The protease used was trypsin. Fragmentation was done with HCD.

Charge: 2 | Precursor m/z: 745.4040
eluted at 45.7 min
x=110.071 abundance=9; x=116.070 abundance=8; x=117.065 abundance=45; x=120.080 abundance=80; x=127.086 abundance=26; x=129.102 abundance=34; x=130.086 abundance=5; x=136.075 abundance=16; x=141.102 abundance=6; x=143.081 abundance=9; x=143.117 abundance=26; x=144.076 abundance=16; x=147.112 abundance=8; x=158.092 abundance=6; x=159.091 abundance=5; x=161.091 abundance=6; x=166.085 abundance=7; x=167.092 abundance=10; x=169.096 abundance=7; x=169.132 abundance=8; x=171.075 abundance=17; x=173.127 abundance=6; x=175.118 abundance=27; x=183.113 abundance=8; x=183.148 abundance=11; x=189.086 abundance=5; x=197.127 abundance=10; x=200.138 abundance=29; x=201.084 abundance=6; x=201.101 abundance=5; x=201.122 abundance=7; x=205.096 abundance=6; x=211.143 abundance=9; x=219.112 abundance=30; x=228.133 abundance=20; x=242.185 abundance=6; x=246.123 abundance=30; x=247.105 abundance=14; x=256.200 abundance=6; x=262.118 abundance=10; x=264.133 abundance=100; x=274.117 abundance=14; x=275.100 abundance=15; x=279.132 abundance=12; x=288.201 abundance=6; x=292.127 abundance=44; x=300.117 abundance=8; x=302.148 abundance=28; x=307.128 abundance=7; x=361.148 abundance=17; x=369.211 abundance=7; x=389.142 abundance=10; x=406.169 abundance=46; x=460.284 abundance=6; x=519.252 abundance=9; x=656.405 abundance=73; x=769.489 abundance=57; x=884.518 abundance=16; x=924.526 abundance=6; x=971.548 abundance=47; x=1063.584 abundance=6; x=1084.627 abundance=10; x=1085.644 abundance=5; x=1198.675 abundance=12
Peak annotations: y1 175.12, y2 288.20, y4 460.28, y6 656.41, y7 769.49, y8 884.52, y9 971.55, y10 1084.63, y11 1198.68, b2 292.13, b3 406.17, b4 519.25, y1-17 158.09, b2-18 274.12, b3-17 389.14, a1 117.07, a2 264.13, internal PV-28 169.13, internal IS-28 173.13, internal IS-18 183.11, internal IP-28 183.15, internal PV 197.13, internal NI-28 200.14, internal IS 201.12, internal IP 211.14, internal NI 228.13, internal FN 262.12, internal PVTA 369.21, imm(F) 120.08
Proposed sequence: (cam)-SFNISDIPVTAIR, favoured